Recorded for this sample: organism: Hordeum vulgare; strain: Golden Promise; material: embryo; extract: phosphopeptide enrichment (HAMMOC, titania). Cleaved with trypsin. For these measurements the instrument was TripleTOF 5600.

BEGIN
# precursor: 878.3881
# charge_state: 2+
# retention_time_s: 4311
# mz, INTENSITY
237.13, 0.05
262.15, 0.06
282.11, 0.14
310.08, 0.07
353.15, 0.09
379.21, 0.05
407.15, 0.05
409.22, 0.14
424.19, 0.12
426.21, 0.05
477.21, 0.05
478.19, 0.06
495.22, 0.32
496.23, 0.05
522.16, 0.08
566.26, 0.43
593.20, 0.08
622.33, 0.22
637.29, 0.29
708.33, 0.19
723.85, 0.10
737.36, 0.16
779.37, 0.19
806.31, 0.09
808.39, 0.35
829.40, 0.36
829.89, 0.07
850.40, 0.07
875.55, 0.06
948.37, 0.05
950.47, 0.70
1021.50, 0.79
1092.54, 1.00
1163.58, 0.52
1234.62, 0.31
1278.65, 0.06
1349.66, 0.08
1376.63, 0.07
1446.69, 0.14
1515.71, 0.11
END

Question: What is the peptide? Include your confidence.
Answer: AAS(+79.97)PDAAAAAAADNVFSR, 99%

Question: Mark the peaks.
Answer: b3+ (310.08), y3+ (409.22), b5-H3PO4+ (424.19), b6-H3PO4+ (495.22), b5+ (522.16), b7-H3PO4+ (566.26), b6+ (593.20), y5+ (622.33), b8-H3PO4+ (637.29), b9-H3PO4+ (708.33), y15++ (723.85), y6+ (737.36), b10-H3PO4+ (779.37), b9+ (806.31), y7+ (808.39), parent-H3PO4++ (829.40), b11-H3PO4+ (850.40), b11+ (948.37), y9+ (950.47), y10+ (1021.50), y11+ (1092.54), y12+ (1163.58), y13+ (1234.62), y15+ (1446.69), y16-H3PO4+ (1515.71)

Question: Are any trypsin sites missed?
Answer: No missed sites.

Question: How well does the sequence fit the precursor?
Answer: By calculation the m/z is 878.3885, which means an error of -0.5 ppm.

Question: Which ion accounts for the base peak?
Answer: The ion y11+ accounts for m/z 1092.54: the last 11 residues (AAAAADNVFSR), charge 1+.

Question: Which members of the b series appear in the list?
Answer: b3, b5, b6, b9 and b11.